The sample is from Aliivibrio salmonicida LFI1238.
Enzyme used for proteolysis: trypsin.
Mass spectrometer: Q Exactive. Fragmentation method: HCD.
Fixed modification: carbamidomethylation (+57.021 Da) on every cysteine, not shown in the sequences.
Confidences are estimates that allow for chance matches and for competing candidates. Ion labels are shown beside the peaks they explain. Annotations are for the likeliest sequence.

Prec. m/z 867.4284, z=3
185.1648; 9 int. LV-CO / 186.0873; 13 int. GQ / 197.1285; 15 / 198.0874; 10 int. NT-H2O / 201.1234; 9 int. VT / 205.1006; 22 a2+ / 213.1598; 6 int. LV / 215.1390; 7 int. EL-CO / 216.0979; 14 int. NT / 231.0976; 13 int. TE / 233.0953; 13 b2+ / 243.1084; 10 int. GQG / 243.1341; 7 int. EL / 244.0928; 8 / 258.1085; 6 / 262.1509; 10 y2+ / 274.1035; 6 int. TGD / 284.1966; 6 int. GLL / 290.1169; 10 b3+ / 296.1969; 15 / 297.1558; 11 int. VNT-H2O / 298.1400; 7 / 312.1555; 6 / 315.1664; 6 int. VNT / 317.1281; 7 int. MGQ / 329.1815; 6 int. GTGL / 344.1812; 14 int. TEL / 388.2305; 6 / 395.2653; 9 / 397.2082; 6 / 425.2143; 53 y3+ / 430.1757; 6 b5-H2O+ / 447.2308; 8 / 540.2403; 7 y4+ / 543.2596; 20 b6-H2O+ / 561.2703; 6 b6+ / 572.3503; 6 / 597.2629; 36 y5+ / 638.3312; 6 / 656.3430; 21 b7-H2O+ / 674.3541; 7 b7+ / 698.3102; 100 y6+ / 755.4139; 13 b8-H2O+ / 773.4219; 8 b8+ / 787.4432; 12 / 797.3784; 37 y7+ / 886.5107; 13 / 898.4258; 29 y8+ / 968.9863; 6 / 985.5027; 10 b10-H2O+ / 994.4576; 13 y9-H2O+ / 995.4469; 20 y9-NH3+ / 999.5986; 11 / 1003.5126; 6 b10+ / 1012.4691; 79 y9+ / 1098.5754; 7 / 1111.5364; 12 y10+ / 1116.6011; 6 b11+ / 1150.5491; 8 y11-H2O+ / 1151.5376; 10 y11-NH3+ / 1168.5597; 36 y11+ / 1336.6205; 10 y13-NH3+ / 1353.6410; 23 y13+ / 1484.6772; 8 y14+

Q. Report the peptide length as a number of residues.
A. Its length is 25 residues.

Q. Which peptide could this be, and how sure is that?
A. TMGTGLLVTELMGQGVNTVTGDYSR (99%)
Probably mixed in: VPVVVDAGIGAPSHAAFAM[Oxidation]ELGADAVLVNTAIAAAR [z=4] - 197.1285 (b2+), 296.1969 (b3+), 388.2305 (y4+), 395.2653 (b4+), 572.3503 (y6+), 787.4432 (y8+), 886.5107 (y9+), 999.5986 (y10+)